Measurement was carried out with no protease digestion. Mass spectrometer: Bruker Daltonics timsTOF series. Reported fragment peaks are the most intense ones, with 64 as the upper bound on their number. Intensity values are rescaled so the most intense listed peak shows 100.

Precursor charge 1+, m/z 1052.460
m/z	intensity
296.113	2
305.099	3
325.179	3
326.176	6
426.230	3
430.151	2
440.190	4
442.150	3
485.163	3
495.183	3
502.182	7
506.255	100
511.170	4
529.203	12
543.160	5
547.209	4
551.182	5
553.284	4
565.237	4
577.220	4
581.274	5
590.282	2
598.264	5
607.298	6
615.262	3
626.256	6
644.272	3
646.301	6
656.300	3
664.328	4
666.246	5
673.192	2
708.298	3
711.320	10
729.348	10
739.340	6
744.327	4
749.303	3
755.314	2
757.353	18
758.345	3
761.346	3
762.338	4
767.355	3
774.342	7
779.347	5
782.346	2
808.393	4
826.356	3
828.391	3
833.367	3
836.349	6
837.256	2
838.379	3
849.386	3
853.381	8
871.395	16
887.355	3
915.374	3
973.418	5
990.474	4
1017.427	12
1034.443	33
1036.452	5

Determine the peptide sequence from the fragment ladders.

In neutral form, the 1+ precursor at m/z 1052.460 has a mass of 1051.453 Da.

Here is the y series, read from the C-terminus and starting from water plus a proton (19.018):
y2 296.113: +277.095 = perhaps N + Y (order unknown)
y4 506.255: +210.142 = perhaps L/I + P (order unknown)
y5 607.298: +101.043 = T
y6 664.328: +57.030 = G
y7 779.347: +115.019 = D
Step from the final y ion to the whole peptide (MH+): 273.11 = perhaps S + W (order unknown)

The b series goes from the N-terminus, and its starting value is a proton (1.007):
b 547.209: +546.202 = an unresolved gap
b 644.272: +97.063 = P
b 757.353: +113.081 = L/I
b 871.395: +114.042 = N
End of the b ladder to MH+ - H2O: 163.05 = Y

From these steps alone: (273.11 Da)DGTPLNY. Mass does not tell L from I, so L stands for either.

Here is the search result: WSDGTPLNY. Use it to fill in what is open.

Gap 273.11 -> WS (273.111)
The whole peptide comes to 1051.461 Da, against 1051.453 measured.

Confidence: 98%
Ions assigned:
mz,ion
296.113,y2
325.179,internal PLN
426.230,internal TPLN
506.255,y4
529.203,b5-H2O
547.209,b5
590.282,y5-NH3
607.298,y5
626.256,b6-H2O
644.272,b6
646.301,y6-H2O
664.328,y6
729.348,a7
739.340,b7-H2O
757.353,b7
758.345,b7 iso1
761.346,y7-H2O
762.338,y7-NH3
779.347,y7
849.386,y8-NH3
853.381,b8-H2O
871.395,b8
1034.443,precursor-H2O